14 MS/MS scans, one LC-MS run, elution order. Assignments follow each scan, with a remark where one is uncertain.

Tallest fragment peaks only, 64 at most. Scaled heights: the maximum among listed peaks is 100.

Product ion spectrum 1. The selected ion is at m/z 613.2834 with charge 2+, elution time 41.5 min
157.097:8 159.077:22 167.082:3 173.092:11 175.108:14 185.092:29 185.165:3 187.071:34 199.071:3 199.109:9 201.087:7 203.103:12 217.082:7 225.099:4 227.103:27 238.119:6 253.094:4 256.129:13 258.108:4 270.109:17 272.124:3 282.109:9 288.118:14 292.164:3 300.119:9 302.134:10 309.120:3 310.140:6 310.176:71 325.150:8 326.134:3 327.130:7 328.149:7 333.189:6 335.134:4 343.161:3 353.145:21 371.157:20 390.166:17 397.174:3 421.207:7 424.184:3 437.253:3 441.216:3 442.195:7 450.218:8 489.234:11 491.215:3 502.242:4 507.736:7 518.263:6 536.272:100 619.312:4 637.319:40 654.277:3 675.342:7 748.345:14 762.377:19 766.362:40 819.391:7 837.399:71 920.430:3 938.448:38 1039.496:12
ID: ADTTAETPEYK
Posterior probability: 0.99
Close rivals: none
Ion assignments: 159.077 a2 | 173.092 int TA | 175.108 int TT-CO | 185.092 int TT-H2O | 187.071 b2 | 199.071 int DT-H2O | 199.109 int TP | 201.087 int AE | 203.103 int TT | 217.082 int DT | 227.103 int PE | 270.109 b3-H2O | 288.118 b3 | 292.164 y2-H2O | 302.134 int TAE | 310.140 int ETP-H2O | 310.176 y2 | 328.149 int ETP | 371.157 b4-H2O | 390.166 int PEY | 421.207 y3-H2O | 442.195 b5-H2O | 491.215 int TPEY | 518.263 y4-H2O | 536.272 y4 | 619.312 y5-H2O | 637.319 y5 | 748.345 y6-H2O | 766.362 y6 | 819.391 y7-H2O | 837.399 y7 | 920.430 y8-H2O | 938.448 y8 | 1039.496 y9

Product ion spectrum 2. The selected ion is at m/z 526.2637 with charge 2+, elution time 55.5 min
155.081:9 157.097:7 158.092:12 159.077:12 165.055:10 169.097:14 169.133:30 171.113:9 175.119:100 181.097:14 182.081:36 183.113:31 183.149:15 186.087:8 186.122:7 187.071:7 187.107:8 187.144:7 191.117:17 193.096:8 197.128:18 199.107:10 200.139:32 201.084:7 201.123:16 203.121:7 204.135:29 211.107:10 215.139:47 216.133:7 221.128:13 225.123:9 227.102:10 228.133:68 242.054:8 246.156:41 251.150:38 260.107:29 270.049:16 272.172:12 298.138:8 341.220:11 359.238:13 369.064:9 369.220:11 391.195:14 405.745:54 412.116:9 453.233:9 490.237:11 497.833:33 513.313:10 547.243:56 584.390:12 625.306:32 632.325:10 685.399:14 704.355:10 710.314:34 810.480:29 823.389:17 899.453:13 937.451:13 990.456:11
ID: INLYGGNDGK picked at isotope +1
Posterior probability: 0.99
Close rivals: none
Ion assignments: 186.122 y2-H2O | 187.107 y2-NH3 | 200.139 a2 | 204.135 y2 | 211.107 b2-NH3 | 228.133 b2 | 341.220 b3 | 547.243 y6 | 710.314 y7 | 823.389 y8 | 937.451 y9

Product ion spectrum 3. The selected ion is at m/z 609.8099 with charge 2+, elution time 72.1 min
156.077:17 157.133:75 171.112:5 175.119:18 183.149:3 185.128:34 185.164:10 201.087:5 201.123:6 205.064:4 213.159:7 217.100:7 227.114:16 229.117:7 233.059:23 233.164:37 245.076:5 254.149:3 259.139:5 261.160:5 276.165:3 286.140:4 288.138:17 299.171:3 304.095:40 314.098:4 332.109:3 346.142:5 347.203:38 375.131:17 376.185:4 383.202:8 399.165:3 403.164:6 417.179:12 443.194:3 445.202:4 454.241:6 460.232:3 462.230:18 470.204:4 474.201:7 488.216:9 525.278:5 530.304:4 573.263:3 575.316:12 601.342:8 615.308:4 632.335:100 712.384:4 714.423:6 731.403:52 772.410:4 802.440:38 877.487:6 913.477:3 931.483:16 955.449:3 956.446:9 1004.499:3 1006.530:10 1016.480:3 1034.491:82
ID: AICEAVGIDATR
Posterior probability: 0.99
Close rivals: none
Ion assignments: 157.133 a2 | 171.112 int AV | 175.119 y1 | 185.128 b2 | 201.087 int EA | 201.123 int ID-CO | 205.064 int CE-CO | 217.100 int IC | 229.117 int ID | 233.059 int CE | 259.139 y2-NH3 | 276.165 y2 | 286.140 int GID | 288.138 b3 | 304.095 int CEA | 346.142 int ICE | 347.203 y3 | 399.165 b4-H2O | 403.164 int CEAV | 417.179 b4 | 445.202 y4-NH3 | 462.230 y4 | 470.204 b5-H2O | 488.216 b5 | 575.316 y5 | 615.308 y6-NH3 | 632.335 y6 | 731.403 y7 | 802.440 y8 | 913.477 y9-H2O | 931.483 y9 | 1016.480 y10-H2O | 1034.491 y10

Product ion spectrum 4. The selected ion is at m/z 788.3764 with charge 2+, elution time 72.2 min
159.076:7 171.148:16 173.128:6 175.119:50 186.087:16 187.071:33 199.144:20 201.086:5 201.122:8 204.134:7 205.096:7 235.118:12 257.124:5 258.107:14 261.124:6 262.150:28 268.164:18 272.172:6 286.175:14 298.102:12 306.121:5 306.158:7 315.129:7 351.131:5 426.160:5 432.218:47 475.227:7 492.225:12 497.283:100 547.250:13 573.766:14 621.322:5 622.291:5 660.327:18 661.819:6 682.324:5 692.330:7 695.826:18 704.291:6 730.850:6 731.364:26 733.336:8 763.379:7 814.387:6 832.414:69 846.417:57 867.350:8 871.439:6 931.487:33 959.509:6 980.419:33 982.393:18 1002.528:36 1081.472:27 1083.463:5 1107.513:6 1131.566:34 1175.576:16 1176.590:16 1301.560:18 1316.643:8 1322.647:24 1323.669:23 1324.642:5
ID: GEAGQEAVTALDGAER picked at isotope +2
Posterior probability: 0.99
Close rivals: none
Ion assignments: 159.076 a2 | 175.119 y1 | 187.071 b2 | 257.124 int AGQ | 258.107 b3 | 268.164 int TAL-H2O | 286.175 int TAL | 315.129 b4 | 426.160 b5-NH3 | 432.218 y4 | 547.250 y5 | 660.327 y6 | 731.364 y7 | 832.414 y8 | 931.487 y9 | 1002.528 y10 | 1131.566 y11 | 1316.643 y13

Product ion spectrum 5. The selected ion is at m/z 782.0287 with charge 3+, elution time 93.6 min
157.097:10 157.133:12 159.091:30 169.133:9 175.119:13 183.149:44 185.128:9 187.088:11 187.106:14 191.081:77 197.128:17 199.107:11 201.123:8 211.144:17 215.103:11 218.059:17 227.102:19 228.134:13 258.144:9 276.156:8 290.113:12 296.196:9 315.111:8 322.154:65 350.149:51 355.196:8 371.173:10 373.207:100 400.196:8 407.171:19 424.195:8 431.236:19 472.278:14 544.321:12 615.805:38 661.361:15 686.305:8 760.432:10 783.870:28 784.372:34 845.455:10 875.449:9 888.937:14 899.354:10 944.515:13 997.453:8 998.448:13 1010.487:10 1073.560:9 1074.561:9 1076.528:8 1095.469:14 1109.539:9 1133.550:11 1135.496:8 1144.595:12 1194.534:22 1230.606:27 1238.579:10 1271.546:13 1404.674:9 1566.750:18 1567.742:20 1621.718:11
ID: YWGC[Carbamidomethyl]PIPVVHC[Carbamidomethyl]DAC[Carbamidomethyl]GVVPEK picked at isotope +1
Posterior probability: 0.90
Close rivals: none
Ion assignments: 159.091 imm. W | 187.106 y3^2+ | 258.144 y2-H2O | 276.156 y2 | 296.196 int PVV | 315.111 int GC[Carbamidomethyl]P | 322.154 a2 | 350.149 b2 | 355.196 y3-H2O | 371.173 int C[Carbamidomethyl]PI | 373.207 y3 | 407.171 b3 | 472.278 y4 | 783.870 y14^2+ | 784.372 y14^2+ iso1 | 888.937 y16^2+ | 997.453 y18^2+ | 1271.546 y11 | 1566.750 y14 | 1567.742 y14 iso1

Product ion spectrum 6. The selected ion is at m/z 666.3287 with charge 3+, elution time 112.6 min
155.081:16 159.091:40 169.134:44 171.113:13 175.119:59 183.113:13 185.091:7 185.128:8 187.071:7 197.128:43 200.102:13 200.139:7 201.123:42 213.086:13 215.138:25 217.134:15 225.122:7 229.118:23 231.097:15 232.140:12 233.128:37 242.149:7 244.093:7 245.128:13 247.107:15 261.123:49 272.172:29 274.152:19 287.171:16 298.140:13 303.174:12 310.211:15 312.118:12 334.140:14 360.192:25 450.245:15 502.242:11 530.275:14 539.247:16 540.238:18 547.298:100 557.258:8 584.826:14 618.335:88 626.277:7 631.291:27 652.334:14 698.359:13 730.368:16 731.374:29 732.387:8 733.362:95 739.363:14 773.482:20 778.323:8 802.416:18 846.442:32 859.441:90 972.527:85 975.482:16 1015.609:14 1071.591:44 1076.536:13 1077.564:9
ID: QAELDLSYTEIDAPFAGR picked at isotope +1
Posterior probability: 0.99
Close rivals: none
Ion assignments: 175.119 y1 | 200.102 b2 | 232.140 y2 | 274.152 y5^2+ | 303.174 y3 | 312.118 b3-NH3 | 450.245 y4 | 530.275 y5-NH3 | 539.247 b5-H2O | 547.298 y5 | 557.258 b5 | 618.335 y6 | 652.334 b6-H2O | 733.362 y7 | 739.363 b7-H2O | 846.442 y8 | 975.482 y9 | 1076.536 y10

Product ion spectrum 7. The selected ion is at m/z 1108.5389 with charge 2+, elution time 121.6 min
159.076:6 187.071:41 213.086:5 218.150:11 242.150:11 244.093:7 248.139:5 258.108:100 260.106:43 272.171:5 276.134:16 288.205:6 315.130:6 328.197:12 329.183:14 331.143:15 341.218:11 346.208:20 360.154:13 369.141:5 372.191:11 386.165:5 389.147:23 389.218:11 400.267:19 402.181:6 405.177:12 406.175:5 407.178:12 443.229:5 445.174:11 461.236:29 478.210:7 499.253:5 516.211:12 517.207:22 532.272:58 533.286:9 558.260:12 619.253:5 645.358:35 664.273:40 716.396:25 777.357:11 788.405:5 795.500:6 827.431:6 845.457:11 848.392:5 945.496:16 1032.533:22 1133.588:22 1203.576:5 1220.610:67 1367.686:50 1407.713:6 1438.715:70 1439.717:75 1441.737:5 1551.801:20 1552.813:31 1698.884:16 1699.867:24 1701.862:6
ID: DAAMQFIAFSTSTQALADQAK picked at isotope +1
Posterior probability: 0.99
Close rivals: none
Ion assignments: 159.076 a2 | 187.071 b2 | 218.150 y2 | 244.093 int DQ | 248.139 int QF-CO | 258.108 b3 | 260.106 int MQ | 276.134 int QF | 315.130 int ADQ | 328.197 y3-H2O | 329.183 y3-NH3 | 331.143 int AMQ | 346.208 y3 | 386.165 int ADQA | 389.147 b4 | 389.218 int QFI | 402.181 int AAMQ | 443.229 y4-H2O | 461.236 y4 | 478.210 int AMQF | 517.207 b5 | 532.272 y5 | 645.358 y6 | 664.273 b6 | 716.396 y7 | 777.357 b7 | 827.431 y8-NH3 | 848.392 b8 | 945.496 y9 | 1032.533 y10 | 1133.588 y11 | 1203.576 y12-NH3 | 1220.610 y12 | 1367.686 y13 | 1438.715 y14 | 1439.717 y14 iso1 | 1551.801 y15 | 1552.813 y15 iso1 | 1698.884 y16

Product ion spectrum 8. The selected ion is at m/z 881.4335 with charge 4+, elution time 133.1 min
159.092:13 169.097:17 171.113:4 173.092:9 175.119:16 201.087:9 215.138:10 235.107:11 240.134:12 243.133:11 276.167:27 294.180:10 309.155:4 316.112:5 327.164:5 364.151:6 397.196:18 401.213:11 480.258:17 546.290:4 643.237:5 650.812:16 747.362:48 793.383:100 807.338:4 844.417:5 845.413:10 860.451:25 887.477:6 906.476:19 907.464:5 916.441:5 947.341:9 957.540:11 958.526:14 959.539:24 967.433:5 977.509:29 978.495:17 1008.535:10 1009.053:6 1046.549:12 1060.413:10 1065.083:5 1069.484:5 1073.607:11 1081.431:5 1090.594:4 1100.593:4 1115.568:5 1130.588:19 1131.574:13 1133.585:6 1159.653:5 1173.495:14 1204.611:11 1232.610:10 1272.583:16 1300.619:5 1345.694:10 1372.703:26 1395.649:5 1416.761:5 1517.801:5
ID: TAYEAMSAVLGGTQSLHTNALDEAIALPTDFSAR picked at isotope +1
Posterior probability: 0.40
Close rivals: TAYEAMSAVLGGTQSLHTN[Deamidated]ALDEAIALPTDFSAR (prob. 0.15); something unlisted (prob. 0.45)
The extra dalton could be deamidation or an isotope peak.
Ion assignments for the leading candidate: 173.092 b2 | 175.119 y1 | 316.112 int DEA | 364.151 int AYE | 397.196 y7^2+ | 480.258 y4 | 793.383 y7 | 807.338 b8-H2O | 906.476 y8 | 977.509 y9 | 1090.594 y10

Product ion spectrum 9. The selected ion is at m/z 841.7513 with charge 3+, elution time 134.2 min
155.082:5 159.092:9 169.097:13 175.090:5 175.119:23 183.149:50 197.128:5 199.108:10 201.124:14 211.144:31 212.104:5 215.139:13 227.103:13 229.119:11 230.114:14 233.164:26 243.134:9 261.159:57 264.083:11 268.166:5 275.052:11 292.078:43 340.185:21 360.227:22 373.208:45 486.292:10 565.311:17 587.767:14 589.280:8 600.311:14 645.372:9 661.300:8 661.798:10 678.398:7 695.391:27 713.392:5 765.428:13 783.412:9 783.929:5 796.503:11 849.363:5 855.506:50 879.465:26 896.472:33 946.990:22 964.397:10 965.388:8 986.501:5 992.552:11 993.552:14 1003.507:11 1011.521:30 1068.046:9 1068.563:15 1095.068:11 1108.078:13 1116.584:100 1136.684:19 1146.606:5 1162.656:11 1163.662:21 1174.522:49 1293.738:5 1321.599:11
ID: MC[Carbamidomethyl]PIETPEGPNIGLINSLATFAR, carrying a sodium ion in place of a proton (+21.982 Da) at an undetermined site
Posterior probability: 0.90
Close rivals: none
Ion assignments: 175.119 y1 | 264.083 a2 | 292.078 b2 | 340.185 int PIE | 373.208 int SLAT | 565.311 y5 | 678.398 y6 | 695.391 y13^2+ | 765.428 y7 | 879.465 y8 | 896.472 y17^2+ | 946.990 y18^2+ | 992.552 y9 | 993.552 y9 iso1 | 1011.521 y19^2+ | 1068.046 y20^2+ | 1108.078 y21-NH3^2+ | 1116.584 y21^2+ | 1162.656 y11

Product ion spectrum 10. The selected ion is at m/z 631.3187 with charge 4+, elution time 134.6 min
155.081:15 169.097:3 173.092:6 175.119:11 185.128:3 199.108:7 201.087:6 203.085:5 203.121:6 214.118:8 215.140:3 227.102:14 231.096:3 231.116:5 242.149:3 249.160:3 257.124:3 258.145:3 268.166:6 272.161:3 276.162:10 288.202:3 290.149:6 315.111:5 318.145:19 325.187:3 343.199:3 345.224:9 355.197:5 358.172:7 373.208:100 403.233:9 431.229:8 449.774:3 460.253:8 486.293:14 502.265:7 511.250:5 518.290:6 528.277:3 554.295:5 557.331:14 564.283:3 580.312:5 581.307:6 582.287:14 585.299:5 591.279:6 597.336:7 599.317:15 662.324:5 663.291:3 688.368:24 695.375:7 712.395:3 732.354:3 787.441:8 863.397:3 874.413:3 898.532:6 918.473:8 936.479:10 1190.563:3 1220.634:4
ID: AGITANAIC[Carbamidomethyl]PGYIATEMVMAIPEK picked at isotope +1
Posterior probability: 0.90
Close rivals: none
Ion assignments: 155.081 int PG | 173.092 int TA | 185.128 int AI | 199.108 int PE-CO | 203.085 int MA | 203.121 int MV-CO | 215.140 int IT | 227.102 int PE | 231.096 int TE | 231.116 int MV | 242.149 b3 | 257.124 int ANA | 258.145 y2-H2O | 272.161 int GIT | 315.111 int C[Carbamidomethyl]PG | 318.145 int PGY | 325.187 b4-H2O | 343.199 b4 | 355.197 y3-H2O | 358.172 int TANA | 373.208 y3 | 431.229 int PGYI | 486.293 y4 | 502.265 int PGYIA | 511.250 b6-NH3 | 528.277 b6 | 557.331 y5 | 581.307 b7-H2O | 582.287 b7-NH3 | 599.317 b7 | 688.368 y6 | 695.375 b8-NH3 | 712.395 b8 | 787.441 y7 | 918.473 y8

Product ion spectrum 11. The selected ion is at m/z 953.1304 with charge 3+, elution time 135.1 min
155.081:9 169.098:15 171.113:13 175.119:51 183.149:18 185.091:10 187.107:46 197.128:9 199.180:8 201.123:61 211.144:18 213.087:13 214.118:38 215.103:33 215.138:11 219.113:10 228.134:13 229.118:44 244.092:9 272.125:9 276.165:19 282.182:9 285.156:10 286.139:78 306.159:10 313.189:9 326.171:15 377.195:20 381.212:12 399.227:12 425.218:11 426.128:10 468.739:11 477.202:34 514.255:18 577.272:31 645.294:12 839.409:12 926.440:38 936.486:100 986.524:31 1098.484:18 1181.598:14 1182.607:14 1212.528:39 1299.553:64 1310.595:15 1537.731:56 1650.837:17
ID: DLGIDMPISTTVAQLSNGDYSVAEAMR picked at isotope +3
Posterior probability: 0.98
Close rivals: none
Ion assignments: 169.098 int SV-H2O | 171.113 int LG | 175.119 y1 | 183.149 int PI-CO | 187.107 int SV | 201.123 a2 | 211.144 int PI | 229.118 b2 | 272.125 int AEA | 286.139 b3 | 306.159 y2 | 313.189 int AQL | 377.195 y3 | 381.212 b4-H2O | 399.227 b4 | 514.255 b5 | 577.272 y5 | 645.294 b6 | 926.440 y8 | 1098.484 y10 | 1212.528 y11 | 1299.553 y12

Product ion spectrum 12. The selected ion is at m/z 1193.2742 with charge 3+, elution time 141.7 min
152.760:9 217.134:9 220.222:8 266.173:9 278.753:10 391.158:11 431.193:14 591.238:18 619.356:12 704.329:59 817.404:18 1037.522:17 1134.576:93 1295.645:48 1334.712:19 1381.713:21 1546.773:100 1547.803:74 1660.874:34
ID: N[Deamidated]GAFAELIAVPFADTNLTALPDSLPPHVAAGLGC[Carbamidomethyl]R picked at isotope +1
Posterior probability: 0.90
Close rivals: none
Ion assignments: 391.158 b4 | 431.193 int PFAD | 591.238 b6 | 704.329 b7 | 817.404 b8 | 1037.522 y10 | 1134.576 y11 | 1295.645 y25^2+ | 1334.712 y13 | 1546.773 y15

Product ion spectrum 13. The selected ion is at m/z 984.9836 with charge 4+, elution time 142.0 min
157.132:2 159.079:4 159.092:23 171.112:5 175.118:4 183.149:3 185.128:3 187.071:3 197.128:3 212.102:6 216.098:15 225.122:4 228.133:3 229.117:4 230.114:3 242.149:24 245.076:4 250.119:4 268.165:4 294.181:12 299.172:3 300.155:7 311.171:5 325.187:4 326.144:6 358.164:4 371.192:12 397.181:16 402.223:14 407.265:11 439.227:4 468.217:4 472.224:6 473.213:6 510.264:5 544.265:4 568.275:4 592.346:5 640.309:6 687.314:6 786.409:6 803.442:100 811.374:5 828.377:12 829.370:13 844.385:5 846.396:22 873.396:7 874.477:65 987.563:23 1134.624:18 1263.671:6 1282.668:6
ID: IQSQSTSNPC[Carbamidomethyl]TISQWAAVEALN[Deamidated]GTQEFLAPNNALFK
Posterior probability: 0.55
Close rivals: IQSQSTSNPC[Carbamidomethyl]TISQWAAVEALNGTQEFLAPNNALFK picked at isotope +1 (prob. 0.30); something unlisted (prob. 0.15)
The extra dalton could be deamidation or an isotope peak.
Ion assignments for the leading candidate: 157.132 int AL-CO | 159.092 imm. W | 171.112 int AV | 185.128 int AL | 212.102 int NP | 216.098 int QS | 225.122 b2-NH3 | 229.117 int VE | 230.114 int TQ | 242.149 b2 | 294.181 y2 | 299.172 int NAL | 300.155 int AVE | 311.171 b3-H2O | 326.144 int PNN | 371.192 int AAVE | 397.181 int APNN | 402.223 y7^2+ | 407.265 y3 | 439.227 b4-H2O | 472.224 int PC[Carbamidomethyl]TI | 473.213 int SQWA | 510.264 int PNNAL | 544.265 b5 | 592.346 y5 | 687.314 int PC[Carbamidomethyl]TISQ | 786.409 y7-NH3 | 803.442 y7 | 828.377 b8-H2O | 829.370 b8-NH3 | 846.396 b8 | 874.477 y8 | 987.563 y9 | 1134.624 y10 | 1263.671 y11

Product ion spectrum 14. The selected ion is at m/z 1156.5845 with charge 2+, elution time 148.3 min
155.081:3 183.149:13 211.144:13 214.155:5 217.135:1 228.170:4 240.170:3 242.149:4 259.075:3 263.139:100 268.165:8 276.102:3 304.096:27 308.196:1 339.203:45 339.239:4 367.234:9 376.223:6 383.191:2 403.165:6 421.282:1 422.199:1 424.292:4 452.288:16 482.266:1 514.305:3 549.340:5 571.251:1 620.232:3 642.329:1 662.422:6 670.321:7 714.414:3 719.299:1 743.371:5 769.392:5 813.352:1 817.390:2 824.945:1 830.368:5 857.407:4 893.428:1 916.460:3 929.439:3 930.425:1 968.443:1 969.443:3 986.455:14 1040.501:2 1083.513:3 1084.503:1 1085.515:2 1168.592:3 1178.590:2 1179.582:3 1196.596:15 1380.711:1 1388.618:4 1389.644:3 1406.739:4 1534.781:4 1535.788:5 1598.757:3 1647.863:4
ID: DGMVPGIVFGGDNEPLPIQIPF
Posterior probability: 0.90
Close rivals: none
Ion assignments: 263.139 y2 | 268.165 int PGI | 276.102 a3 | 304.096 b3 | 308.196 int PLP | 339.203 int PIQ | 367.234 int VPGI | 376.223 y3 | 403.165 b4 | 421.282 int PLPI | 452.288 int LPIQ | 514.305 int PGIVF | 549.340 int PLPIQ | 642.329 a7 | 662.422 int PLPIQI | 670.321 b7 | 714.414 y6 | 769.392 b8 | 916.460 b9 | 1388.618 b14 | 1598.757 b16

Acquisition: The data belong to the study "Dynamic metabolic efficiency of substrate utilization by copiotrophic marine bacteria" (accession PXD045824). Species listed for the study: Alteromonas macleodii and Ruegeria pomeroyi DSS-3. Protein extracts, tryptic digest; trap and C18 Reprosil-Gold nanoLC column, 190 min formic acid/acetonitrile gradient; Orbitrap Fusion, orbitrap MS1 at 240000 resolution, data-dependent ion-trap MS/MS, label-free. The sample: strain: DSS-3; material: cells; medium: acetate. The sample was digested using trypsin. The peptides were measured on Orbitrap Fusion.